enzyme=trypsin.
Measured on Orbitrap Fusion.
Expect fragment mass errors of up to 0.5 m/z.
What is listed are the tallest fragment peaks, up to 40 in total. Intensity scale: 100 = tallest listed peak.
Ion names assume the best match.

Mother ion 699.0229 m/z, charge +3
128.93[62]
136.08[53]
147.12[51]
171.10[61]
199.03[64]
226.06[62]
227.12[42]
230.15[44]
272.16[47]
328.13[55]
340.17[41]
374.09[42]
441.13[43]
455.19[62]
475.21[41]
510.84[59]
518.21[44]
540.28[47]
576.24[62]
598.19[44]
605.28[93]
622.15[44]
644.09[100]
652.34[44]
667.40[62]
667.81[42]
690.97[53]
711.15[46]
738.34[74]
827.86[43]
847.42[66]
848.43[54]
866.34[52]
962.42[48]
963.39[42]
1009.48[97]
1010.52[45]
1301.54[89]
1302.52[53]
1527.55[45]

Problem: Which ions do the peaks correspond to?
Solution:
mz,ion
147.12,y1
605.28,y6
847.42,y8
962.42,y9
1301.54,y12
827.86,y15^2
199.03,b2
328.13,b3
441.13,b4
510.84,b9^2
171.10,a2
1302.52,y12 iso1

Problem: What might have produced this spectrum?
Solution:
* PTEIKPQPEIDLEGNETGK 99%

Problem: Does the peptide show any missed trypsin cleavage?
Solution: Missed sites: 0.

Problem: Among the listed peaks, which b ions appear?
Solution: b2, b3, b4 and b9.